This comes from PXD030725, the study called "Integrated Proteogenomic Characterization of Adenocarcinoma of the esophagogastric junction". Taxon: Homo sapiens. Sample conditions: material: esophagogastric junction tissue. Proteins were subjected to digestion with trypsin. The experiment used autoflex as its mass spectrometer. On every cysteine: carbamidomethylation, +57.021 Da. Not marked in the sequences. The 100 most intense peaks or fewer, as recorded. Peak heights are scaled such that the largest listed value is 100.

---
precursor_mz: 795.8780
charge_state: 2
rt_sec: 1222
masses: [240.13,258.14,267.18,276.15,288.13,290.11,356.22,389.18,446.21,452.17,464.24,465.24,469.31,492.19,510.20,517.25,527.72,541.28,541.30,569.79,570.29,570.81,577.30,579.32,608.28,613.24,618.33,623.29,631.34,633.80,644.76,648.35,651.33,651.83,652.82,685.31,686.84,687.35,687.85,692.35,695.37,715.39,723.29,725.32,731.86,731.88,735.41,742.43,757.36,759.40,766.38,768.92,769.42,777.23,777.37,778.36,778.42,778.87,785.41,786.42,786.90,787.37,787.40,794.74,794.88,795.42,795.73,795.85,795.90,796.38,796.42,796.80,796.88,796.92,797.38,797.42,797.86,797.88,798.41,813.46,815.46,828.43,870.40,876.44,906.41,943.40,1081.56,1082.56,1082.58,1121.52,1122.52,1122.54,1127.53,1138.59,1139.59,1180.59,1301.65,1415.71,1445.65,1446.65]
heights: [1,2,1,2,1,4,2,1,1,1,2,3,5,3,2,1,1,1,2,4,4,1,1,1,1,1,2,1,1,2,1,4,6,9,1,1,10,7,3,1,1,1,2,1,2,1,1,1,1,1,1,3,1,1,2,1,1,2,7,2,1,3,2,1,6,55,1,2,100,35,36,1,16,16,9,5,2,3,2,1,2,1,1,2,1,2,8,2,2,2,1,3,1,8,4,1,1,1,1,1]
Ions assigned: 258.14 -> y2-H2O | 290.11 -> b3 | 389.18 -> internal AYGP | 464.24 -> y4 | 492.19 -> b5-H2O | 510.20 -> b5 | 541.28 -> y10^2 | 569.79 -> y11^2 | 570.29 -> y11^2 iso1 | 618.33 -> internal PAQHAI | 631.34 -> y6-NH3 | 648.35 -> y6 | 651.33 -> y12^2 | 651.83 -> y12^2 iso1 | 686.84 -> y13^2 | 687.35 -> y13^2 iso1 | 687.85 -> y13^2 iso2 | 785.41 -> y7 | 787.37 -> prec-NH3^2 | 943.40 -> b9 | 1081.56 -> y10 | 1082.56 -> y10 iso1 | 1127.53 -> b11 | 1138.59 -> y11 | 1139.59 -> y11 iso1 | 1301.65 -> y12
Sequence: SMAYGPAQHAISTEK (very strong)
Calculated monoisotopic mass: 1589.7508 Da | Backbone bonds with an ion: 7 of 14 | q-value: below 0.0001 | Protein: 14 kDa phosphohistidine phosphatase (PHPT1, Q9NRX4) | Protein positions: 94-108 | Taxon: Homo sapiens | Measured neutral mass: 1589.741 Da | Specificity: one end was not made by the enzyme